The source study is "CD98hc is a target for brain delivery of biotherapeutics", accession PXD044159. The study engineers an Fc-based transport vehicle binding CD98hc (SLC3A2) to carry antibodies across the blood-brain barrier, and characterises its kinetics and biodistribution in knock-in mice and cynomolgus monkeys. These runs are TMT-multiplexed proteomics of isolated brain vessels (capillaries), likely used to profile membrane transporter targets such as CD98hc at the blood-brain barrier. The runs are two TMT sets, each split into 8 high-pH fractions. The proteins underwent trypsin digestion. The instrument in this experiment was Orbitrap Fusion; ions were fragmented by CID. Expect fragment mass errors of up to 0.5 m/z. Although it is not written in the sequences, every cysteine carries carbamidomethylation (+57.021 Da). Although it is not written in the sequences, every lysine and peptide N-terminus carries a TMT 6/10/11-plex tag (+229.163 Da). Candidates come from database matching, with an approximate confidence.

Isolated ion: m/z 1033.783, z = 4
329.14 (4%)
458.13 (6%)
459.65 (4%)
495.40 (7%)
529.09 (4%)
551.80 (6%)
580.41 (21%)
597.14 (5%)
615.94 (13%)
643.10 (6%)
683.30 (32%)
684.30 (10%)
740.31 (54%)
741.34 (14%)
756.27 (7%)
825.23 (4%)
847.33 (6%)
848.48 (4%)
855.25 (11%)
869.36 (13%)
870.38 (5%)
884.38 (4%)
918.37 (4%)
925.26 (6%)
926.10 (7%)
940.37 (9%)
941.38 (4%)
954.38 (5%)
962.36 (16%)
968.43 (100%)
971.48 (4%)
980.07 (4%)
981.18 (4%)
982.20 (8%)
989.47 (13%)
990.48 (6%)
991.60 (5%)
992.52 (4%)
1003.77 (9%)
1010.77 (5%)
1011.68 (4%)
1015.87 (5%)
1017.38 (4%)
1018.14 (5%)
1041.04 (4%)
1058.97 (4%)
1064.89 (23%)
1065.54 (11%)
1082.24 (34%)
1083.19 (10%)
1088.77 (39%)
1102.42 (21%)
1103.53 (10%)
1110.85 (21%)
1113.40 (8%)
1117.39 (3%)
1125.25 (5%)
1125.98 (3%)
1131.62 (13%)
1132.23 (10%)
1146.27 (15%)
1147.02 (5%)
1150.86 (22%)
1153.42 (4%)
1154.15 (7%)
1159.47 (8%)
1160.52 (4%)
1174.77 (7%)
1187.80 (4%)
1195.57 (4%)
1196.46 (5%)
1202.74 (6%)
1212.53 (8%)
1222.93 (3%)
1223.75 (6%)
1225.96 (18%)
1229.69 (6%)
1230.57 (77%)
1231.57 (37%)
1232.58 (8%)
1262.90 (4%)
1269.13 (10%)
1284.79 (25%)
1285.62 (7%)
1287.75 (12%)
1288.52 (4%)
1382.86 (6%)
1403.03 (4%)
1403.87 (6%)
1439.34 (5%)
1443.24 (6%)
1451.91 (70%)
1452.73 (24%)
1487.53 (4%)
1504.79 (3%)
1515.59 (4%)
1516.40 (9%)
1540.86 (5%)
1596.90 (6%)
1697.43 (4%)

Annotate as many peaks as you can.
- 329.14: y3
- 458.13: y4
- 683.30: y7
- 740.31: y8
- 869.36: y9
- 940.37: y10
- 1125.25: y20 2+
- 1269.13: y23 2+
- 1451.91: y27 2+
- 968.43: y27 3+
- 847.33: b5
- 918.37: b6
- 989.47: b7
- 1102.42: b8
- 1159.47: b9
- 580.41: b9 2+
- 1230.57: b10
- 615.94: b10 2+
- 1284.79: b21 2+
- 1382.86: b23 2+
- 1439.34: b24 2+
- 1504.79: b25 2+
- 971.48: b7-H2O
- 1212.53: b10-H2O
- 982.20: b18-H2O 2+
- 684.30: y7 iso1
- 741.34: y8 iso1
- 848.48: b5 iso1
- 870.38: y9 iso1
- 941.38: y10 iso1
- 990.48: b7 iso1
- 1103.53: b8 iso1
- 1160.52: b9 iso1
- 1231.57: b10 iso1

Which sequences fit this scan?
#1 EEETEAAIGAPPTATEGPETKPVLMALAEGPGAEGPR (very strong)

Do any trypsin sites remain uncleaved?
No missed cleavages.